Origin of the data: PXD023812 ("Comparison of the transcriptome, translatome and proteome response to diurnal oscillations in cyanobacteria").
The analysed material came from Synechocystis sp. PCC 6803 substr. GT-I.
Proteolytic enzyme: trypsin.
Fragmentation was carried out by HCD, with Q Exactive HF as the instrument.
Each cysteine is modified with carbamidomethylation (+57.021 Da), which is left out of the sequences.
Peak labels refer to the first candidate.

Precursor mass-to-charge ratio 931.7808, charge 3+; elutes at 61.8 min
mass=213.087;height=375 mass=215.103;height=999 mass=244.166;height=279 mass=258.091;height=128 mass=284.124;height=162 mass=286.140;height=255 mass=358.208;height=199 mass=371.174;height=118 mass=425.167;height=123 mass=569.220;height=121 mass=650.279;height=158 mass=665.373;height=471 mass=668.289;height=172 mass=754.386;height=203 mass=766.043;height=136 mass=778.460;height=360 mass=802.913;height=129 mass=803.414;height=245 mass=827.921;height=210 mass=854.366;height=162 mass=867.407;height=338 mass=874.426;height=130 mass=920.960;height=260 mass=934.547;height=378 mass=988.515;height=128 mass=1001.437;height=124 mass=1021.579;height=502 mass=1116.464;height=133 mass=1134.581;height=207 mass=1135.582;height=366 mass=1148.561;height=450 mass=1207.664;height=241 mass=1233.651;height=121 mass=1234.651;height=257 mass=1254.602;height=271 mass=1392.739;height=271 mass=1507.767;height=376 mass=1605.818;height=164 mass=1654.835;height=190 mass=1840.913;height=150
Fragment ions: 244.166 [y2], 358.208 [y3], 665.373 [y6], 778.460 [y7], 934.547 [y9], 1021.579 [y10], 1207.664 [y11], 1392.739 [y13], 1507.767 [y14], 754.386 [y14++], 1654.835 [y15], 827.921 [y15++], 1840.913 [y16], 920.960 [y16++], 1148.561 [y21++], 1254.602 [y23++], 215.103 [b2], 286.140 [b3], 213.087 [int. PD], 284.124 [int. APD], 425.167 [int. PDPD], 569.220 [int. PDPDGS]
Peptide candidates:
- DVAPDPDGSVWFN(deam)GQWSGVIGHLNPK (0.99)
PTMs: deamidation on N13 | Chemical formula: C127H181N33O39 | Bonds covered: 14 of 25 | Source protein: Virginiamycin B lyase (sll0173, Q55557) | Neutral mass: 2792.321 Da | Order not fixed by the main ion series: D1-V2, P4-D5, P6-V10, G14-Q15, G18-V19, G21-L23, P25-K26